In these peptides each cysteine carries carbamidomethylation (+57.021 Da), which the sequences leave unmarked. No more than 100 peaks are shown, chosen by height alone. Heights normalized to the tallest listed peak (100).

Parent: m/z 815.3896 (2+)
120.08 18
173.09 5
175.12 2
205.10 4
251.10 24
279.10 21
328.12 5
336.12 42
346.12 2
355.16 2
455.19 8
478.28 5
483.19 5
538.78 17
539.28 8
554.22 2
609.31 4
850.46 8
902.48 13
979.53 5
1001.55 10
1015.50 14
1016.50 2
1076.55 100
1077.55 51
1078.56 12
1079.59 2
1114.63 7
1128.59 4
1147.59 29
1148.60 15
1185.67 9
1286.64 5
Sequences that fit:
1) DYGFAPEQLMGVFR | very strong
Elemental formula: C75H108N18O21S; Precursor mass error: -0.7 ppm; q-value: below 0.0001; Protein match: Membrane-bound lytic murein transglycosylase B (mltB, Q88DM0); Location: 60-73; Organism: Pseudomonas putida; Precursor neutral mass: 1628.765 Da; Order not shown by the fragments: D1-Y2, P6-E7, Q8-L9, G11-F13
Annotated peaks:
imm. F: 120.08
y1: 175.12
internal GF: 205.10
a2: 251.10
b2: 279.10
b3: 336.12
internal PEQ: 355.16
a4: 455.19
y4: 478.28
b4: 483.19
y9++: 538.78
y9++ isotope: 539.28
b5: 554.22
y5: 609.31
y7: 850.46
y9: 1076.55
y9 isotope: 1077.55
y9 2nd isotope: 1078.56
y10: 1147.59
y10 isotope: 1148.60

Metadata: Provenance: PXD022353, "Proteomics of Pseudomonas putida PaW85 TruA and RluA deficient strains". The sample originates from Pseudomonas putida KT2440. The sample: strain: PaW85 (KT2440 isogenic); material: whole cells; genotype: truA deletion; medium: M9 glucose + casamino acids; time: mid-log phase. The protease here was trypsin. The instrument used was LTQ Orbitrap XL.